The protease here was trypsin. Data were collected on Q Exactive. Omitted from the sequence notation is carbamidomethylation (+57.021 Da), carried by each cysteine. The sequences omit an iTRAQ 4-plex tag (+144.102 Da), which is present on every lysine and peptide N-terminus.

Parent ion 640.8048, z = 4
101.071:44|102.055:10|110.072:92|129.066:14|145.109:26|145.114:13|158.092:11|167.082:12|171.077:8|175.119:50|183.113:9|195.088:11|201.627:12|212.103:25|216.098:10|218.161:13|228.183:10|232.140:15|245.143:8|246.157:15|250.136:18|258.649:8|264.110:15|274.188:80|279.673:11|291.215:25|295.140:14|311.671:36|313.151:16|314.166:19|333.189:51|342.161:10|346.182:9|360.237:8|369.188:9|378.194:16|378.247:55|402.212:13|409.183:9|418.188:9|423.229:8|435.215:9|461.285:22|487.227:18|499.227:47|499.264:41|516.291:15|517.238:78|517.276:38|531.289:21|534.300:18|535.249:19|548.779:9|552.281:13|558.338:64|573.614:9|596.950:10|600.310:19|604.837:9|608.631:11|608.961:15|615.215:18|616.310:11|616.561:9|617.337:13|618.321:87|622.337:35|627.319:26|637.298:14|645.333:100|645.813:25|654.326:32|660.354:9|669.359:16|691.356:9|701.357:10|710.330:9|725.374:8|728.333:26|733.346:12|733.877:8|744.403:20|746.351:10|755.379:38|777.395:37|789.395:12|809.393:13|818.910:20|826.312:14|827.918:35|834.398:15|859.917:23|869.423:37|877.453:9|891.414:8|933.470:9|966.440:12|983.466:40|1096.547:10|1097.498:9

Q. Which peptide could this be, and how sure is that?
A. STPSQVTSEEKDGHS(+79.97)PM(+15.99)SK
Estimated confidence: 99%
Other contenders: none

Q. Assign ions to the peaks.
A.
| m/z | ion |
|---|---|
| 645.333 | b5 |
| 110.072 | H immonium |
| 618.321 | internal SEEK |
| 274.188 | y1-NH3 |
| 558.338 | y4-CH4SO |
| 378.247 | y2 |
| 333.189 | b2 |
| 101.071 | Q immonium |
| 499.264 | b4-H2O |
| 517.276 | b4 |
| 311.671 | y4++ |
| 622.337 | y4 |
| 627.319 | b5-H2O |
| 145.109 | whole tag |
| 728.333 | b17+++ |
| 291.215 | y1 |
| 859.917 | y13-H3PO4++ |
| 461.285 | y3-CH4SO |
| 531.289 | internal EEK |
| 744.403 | b6 |
| 313.151 | internal PSQ |
| 232.140 | b1 |
| 295.140 | internal PSQ-H2O |
| 617.337 | a5 |
| 809.393 | b13-NH3++ |
| 789.395 | b12++ |
| 279.673 | y4-CH4SO++ |
| 616.310 | p-H3PO4++++ |
| 102.055 | E immonium |
| 701.357 | y10-H3PO4++ |
| 616.561 | p-H3PO4++++ isotope |
| 691.356 | y5-H3PO4 |
| 346.182 | y5-H3PO4++ |
| 360.237 | y2-H2O |

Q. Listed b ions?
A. b1, b2, b4, b5, b6, b12 and b17.

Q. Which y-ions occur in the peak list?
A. y1, y2 and y4.

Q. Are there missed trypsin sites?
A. The peptide has 1, after K11.

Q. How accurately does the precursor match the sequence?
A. The computed m/z is 640.8045; the error is therefore +0.5 ppm.